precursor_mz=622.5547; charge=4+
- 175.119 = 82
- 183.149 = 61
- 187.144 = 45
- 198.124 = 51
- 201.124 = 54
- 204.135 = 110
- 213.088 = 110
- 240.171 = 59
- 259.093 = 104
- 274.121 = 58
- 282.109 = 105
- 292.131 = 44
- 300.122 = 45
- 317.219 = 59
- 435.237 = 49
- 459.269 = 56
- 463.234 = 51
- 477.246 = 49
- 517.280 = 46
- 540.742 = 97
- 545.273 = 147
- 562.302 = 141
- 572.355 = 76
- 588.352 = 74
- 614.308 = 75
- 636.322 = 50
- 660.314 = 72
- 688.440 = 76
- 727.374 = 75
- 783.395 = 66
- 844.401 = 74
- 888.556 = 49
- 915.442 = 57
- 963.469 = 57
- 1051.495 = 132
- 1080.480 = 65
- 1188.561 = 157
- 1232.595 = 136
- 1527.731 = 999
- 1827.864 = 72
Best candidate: K[+43.0058]AGYVPDSVPLEHHMFGMMLGK
Confidence in the match: long shot
Runners-up: [+43.0058]-KAGYVPDSVPLEHHMFGMMLGK, long shot
These differ only in where the modification sits.
Measured neutral mass: 2486.190 Da
Identified fragments for the first candidate:
mz,ion
204.14,y2
317.22,y3
636.32,y6
783.40,y7
1051.50,y9
1188.56,y10
1527.73,y13
963.47,y17++
463.23,b4
562.30,b5
545.27,b5-NH3
844.40,b15-NH3++
435.24,a4
213.09,int(PD)
282.11,int(PDS-H2O)
292.13,int(AGY)
300.12,int(PDS)
477.25,int(PLEH)
614.31,int(PLEHH)

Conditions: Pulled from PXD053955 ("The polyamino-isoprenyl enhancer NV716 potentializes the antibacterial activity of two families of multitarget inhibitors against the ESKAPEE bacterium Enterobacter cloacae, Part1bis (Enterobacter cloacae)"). The analysed material came from Enterobacter cloacae. The sample: strain: ATCC 23355; material: cell lysate; extract: streptavidin enrichment of click-labelled proteins. Proteolysis was carried out with trypsin. The experiment used Q Exactive Plus as its mass spectrometer. Peaks come from MaxQuant's processed lists, in which most multiply charged fragments are given as 1+.